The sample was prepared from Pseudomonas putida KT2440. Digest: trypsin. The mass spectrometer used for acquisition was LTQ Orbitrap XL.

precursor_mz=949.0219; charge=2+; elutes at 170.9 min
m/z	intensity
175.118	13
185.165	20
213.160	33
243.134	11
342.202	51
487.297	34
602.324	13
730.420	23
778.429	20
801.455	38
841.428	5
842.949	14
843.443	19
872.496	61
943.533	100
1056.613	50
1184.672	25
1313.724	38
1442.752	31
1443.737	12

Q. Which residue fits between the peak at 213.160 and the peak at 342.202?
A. Peak-to-peak difference 129.042; matches glutamate (E), residue mass 129.043.

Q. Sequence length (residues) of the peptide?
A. The peptide is 17 residues long.

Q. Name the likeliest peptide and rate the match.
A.
  VLELEEQLAAAKDQALR: confident, 99%

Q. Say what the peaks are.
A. 943.533 is y9+, 872.496 is y8+, 342.202 is b3+, 1056.613 is y10+, 801.455 is y7+, 1313.724 is y12+, 487.297 is y4+, 213.160 is b2+, 1442.752 is y13+, 1184.672 is y11+, 730.420 is y6+, 185.165 is a2+, 778.429 is y14++, 842.949 is y15++, 175.118 is y1+, 602.324 is y5+, 243.134 is int(LE), 841.428 is b7+

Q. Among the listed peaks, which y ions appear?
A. y1, y4, y5, y6, y7, y8, y9, y10, y11, y12, y13, y14 and y15.

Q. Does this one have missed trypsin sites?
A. 1; cleavage was missed after K12.

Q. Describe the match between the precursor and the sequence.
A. Calculated m/z 949.0231 implies an error of -1.3 ppm.

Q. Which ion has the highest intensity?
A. mz=943.533; ion=y9+; description=the last 9 residues (AAAKDQALR), charge 1+